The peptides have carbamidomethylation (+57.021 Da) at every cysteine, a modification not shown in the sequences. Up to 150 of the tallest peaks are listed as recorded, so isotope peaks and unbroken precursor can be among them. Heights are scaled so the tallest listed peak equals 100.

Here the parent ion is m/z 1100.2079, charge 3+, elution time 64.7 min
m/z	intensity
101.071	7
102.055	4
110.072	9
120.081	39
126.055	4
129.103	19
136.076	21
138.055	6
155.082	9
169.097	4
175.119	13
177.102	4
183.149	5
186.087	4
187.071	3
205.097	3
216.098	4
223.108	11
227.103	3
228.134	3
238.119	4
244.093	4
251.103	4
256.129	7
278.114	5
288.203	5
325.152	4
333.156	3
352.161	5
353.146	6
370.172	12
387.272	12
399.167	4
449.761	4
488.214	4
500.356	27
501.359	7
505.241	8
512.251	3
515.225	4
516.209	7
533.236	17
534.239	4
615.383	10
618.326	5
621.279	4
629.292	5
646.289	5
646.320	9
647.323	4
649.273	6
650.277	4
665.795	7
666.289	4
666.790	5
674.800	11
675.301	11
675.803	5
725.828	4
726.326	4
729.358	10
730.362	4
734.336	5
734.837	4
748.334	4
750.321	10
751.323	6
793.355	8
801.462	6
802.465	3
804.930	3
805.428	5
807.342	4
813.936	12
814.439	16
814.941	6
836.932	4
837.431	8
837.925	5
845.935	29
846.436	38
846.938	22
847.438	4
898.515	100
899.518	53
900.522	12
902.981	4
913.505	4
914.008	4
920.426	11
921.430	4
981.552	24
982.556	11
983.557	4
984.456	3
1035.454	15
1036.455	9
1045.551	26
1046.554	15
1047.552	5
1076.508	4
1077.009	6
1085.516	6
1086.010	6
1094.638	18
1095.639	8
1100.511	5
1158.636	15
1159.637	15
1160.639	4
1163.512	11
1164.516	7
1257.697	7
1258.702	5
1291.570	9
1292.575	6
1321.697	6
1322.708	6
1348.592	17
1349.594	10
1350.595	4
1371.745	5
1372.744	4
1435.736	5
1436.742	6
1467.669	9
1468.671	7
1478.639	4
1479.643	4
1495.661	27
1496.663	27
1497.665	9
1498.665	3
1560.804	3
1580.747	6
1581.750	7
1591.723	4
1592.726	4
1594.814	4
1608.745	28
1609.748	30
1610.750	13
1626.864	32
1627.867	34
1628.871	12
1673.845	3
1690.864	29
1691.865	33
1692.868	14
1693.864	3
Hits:
1. SYNFHTGLDQQGFIPGTNYLM[Oxidation]PWDIVIR: very strong
PTMs: oxidation on M21
Monoisotopic mass: 3297.5917 Da
Matched intensity: 86%
Cleavages seen: 22 of 27
Protein: Nonsense-mediated mRNA decay factor SMG8 (SMG8, Q8ND04)
Residues: 776-803
Species: Homo sapiens
Precursor neutral mass: 3297.602 Da
Order taken from the database: S1-Y2, N3-H5, P15-T17
Peak assignments: 101.071 -> imm Q | 110.072 -> imm H | 120.081 -> imm F | 136.076 -> imm Y | 155.082 -> int. PG | 175.119 -> y1 | 177.102 -> int. GF-CO | 186.087 -> int. QG | 205.097 -> int. GF | 216.098 -> int. TN | 223.108 -> a2 | 238.119 -> int. PGT-H2O | 244.093 -> int. DQ | 251.103 -> b2 | 256.129 -> int. PGT | 278.114 -> int. YN | 288.203 -> y2 | 333.156 -> int. QGF | 370.172 -> int. PGTN | 387.272 -> y3 | 399.167 -> int. PWD | 449.761 -> y7^2 | 500.356 -> y4 | 501.359 -> y4+i | 512.251 -> int. PWDI | 533.236 -> int. PGTNY | 534.239 -> int. PGTNY+i | 615.383 -> y5 | 621.279 -> a5 | 646.289 -> b11^2 | 646.320 -> int. PGTNYL | 647.323 -> int. PGTNYL+i | 649.273 -> b5 | 650.277 -> b5+i | 665.795 -> b12-H2O^2 | 674.800 -> b12^2 | 675.301 -> b12^2+i | 675.803 -> b12^2+2i | 748.334 -> b13^2 | 750.321 -> b6 | 751.323 -> b6+i | 801.462 -> y6 | 802.465 -> y6+i | 807.342 -> b7 | 813.936 -> y14-CH4SO^2 | 814.439 -> y14-CH4SO^2+i | 814.941 -> y14-CH4SO^2+2i | 836.932 -> y14-H2O^2 | 837.431 -> y14-H2O^2+i | 845.935 -> y14^2 | 846.436 -> y14^2+i | 846.938 -> y14^2+2i | 847.438 -> y14^2+3i | 898.515 -> y7 | 899.518 -> y7+i | 900.522 -> y7+2i | 920.426 -> b8 | 921.430 -> b8+i | 981.552 -> y8-CH4SO | 982.556 -> y8-CH4SO+i | 983.557 -> y8-CH4SO+2i | 1035.454 -> b9 | 1036.455 -> b9+i | 1045.551 -> y8 | 1046.554 -> y8+i | 1047.552 -> y8+2i | 1094.638 -> y9-CH4SO | 1095.639 -> y9-CH4SO+i | 1158.636 -> y9 | 1159.637 -> y9+i | 1160.639 -> y9+2i | 1163.512 -> b10 | 1164.516 -> b10+i | 1257.697 -> y10-CH4SO | 1258.702 -> y10-CH4SO+i | 1291.570 -> b11 | 1292.575 -> b11+i | 1321.697 -> y10 | 1322.708 -> y10+i | 1348.592 -> b12 | 1349.594 -> b12+i | 1350.595 -> b12+2i | 1371.745 -> y11-CH4SO | 1372.744 -> y11-CH4SO+i | 1435.736 -> y11 | 1436.742 -> y11+i | 1467.669 -> a13 | 1468.671 -> a13+i | 1478.639 -> b13-NH3 | 1479.643 -> b13-NH3+i | 1495.661 -> b13 | 1496.663 -> b13+i | 1497.665 -> b13+2i | 1498.665 -> b13+3i | 1580.747 -> a14 | 1581.750 -> a14+i | 1591.723 -> b14-NH3 | 1592.726 -> b14-NH3+i | 1608.745 -> b14 | 1609.748 -> b14+i | 1610.750 -> b14+2i | 1626.864 -> y14-CH4SO | 1627.867 -> y14-CH4SO+i | 1628.871 -> y14-CH4SO+2i | 1673.845 -> y14-NH3 | 1690.864 -> y14 | 1691.865 -> y14+i | 1692.868 -> y14+2i | 1693.864 -> y14+3i

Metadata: The sample was prepared from Homo sapiens. Proteins were subjected to digestion with trypsin. Acquired with HCD fragmentation.